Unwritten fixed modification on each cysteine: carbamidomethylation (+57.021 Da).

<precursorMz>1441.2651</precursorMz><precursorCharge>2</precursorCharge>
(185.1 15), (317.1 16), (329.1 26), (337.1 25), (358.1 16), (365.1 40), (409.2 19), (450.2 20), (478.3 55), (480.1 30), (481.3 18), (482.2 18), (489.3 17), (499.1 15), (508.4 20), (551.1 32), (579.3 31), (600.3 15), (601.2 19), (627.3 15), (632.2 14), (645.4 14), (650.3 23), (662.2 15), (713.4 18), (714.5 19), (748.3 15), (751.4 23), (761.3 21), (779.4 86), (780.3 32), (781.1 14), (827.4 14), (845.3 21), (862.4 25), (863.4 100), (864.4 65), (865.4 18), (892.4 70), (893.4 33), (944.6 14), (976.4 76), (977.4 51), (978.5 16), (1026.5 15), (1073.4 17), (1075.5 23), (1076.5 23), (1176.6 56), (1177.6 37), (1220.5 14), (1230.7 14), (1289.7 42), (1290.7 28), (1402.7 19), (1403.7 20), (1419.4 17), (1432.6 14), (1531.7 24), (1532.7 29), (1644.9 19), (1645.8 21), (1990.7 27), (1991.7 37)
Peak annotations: y_1 +R(+10) = 185.1, y_3 +HS = 409.2, y_4 +V = 508.4, y_7 +PEE = 863.4, y_8 +L = 976.4, y_9 +V = 1075.5, y_10 +T = 1176.6, y_11 +L = 1289.7, y_12 +I = 1402.7, y_13 +E = 1531.7, y_14 +L = 1644.9, b_3 +YSN = 365.1, b_4 +D = 480.1, b_5 +V = 579.3, y_6-H2O = 748.3, y_7-H2O = 845.3, b_6-H2O = 662.2, b_8-H2O = 862.4, b_11-NH3 = 1220.5, a_3 = 337.1, a_5 = 551.1, y_7 isotope = 864.4, y_10 isotope = 1177.6, y_11 isotope = 1290.7, y_12 isotope = 1403.7, y_13 isotope = 1532.7, y_14 isotope = 1645.8
Peptide call: YSNDVTSLPFLLEILTVLPEEVHSR(+10), firm
Calculated mass: 2880.5148 Da | Mass error: +0.3 ppm | Explained intensity: 49% | Protein's organism: Homo sapiens

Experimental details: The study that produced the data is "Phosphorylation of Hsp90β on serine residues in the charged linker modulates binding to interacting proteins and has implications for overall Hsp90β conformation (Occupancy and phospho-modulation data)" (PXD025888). The origin of the sample is Homo sapiens. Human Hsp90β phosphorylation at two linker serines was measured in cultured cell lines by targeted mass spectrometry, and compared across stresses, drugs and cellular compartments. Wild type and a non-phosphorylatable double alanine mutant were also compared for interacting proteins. The spectra were recorded on Orbitrap Fusion. Fragment m/z values are accurate only to about 0.5.